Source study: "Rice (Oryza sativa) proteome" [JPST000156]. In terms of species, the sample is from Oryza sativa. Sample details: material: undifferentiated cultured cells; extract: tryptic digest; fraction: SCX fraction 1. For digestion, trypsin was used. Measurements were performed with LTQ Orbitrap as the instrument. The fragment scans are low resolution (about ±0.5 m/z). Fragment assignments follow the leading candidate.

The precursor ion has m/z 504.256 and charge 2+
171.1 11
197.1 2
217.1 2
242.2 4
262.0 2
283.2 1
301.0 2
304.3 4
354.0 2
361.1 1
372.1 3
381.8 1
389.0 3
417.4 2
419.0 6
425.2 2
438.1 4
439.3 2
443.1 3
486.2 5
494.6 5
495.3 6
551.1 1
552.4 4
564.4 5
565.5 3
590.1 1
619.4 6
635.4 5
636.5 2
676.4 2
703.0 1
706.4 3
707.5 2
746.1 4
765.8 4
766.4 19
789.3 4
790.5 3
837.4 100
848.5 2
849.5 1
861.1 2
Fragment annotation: 262.0 (y2), 619.4 (y5), 766.4 (y6), 837.4 (y7), 171.1 (b2), 242.2 (b3), 389.0 (b4), 746.1 (b7), 495.3 (parent-H2O++)
Leading candidate: AVAFDEIDK (almost certain, 98%)
Molecular formula: C45H70N10O16
Calculated mass: 1006.4971 Da
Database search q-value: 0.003
Precursor neutral mass: 1006.497 Da
Order taken from the database: A1-V2, D5-I7, D8-K9